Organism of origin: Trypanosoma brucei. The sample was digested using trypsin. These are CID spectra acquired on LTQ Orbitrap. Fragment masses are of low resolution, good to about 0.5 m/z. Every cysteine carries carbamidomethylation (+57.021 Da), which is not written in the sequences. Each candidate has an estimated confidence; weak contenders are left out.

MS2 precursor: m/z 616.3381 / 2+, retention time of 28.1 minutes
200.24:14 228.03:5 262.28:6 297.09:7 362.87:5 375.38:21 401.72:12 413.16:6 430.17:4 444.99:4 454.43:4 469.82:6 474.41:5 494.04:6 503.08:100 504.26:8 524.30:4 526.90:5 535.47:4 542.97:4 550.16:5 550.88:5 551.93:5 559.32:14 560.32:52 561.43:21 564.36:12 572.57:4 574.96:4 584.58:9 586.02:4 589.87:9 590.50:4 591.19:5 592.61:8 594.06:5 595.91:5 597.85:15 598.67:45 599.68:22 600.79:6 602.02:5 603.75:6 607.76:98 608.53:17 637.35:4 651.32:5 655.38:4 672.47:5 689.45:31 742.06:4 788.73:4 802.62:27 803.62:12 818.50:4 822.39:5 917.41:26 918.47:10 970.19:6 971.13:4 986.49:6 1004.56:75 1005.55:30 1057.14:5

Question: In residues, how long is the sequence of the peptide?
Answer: Number of residues: 11.

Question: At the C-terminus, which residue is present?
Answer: Arginine, i.e. R.

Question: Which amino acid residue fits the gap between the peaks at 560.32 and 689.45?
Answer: Measured gap 129.13 versus residue mass 129.04: a match to glutamate (E).

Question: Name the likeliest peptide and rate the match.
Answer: NLSDLEGKLSR
Match probability: 0.99
Lower-ranked matches: none

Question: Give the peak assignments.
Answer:
a2+	200.24
b2+	228.03
y2+	262.28
b3-H2O+	297.09
y3+	375.38
y7++	401.72
b4-NH3+	413.16
b4+	430.17
y9++ or y4+	503.08
y10++	559.32
y5+	560.32
y5+ isotope	561.43
prec-H2O++	607.76
b6-NH3+	655.38
y6+	689.45
y7+	802.62
y7+ isotope	803.62
y8+	917.41
y8+ isotope	918.47
y9-H2O+	986.49
y9+	1004.56
y9+ isotope	1005.55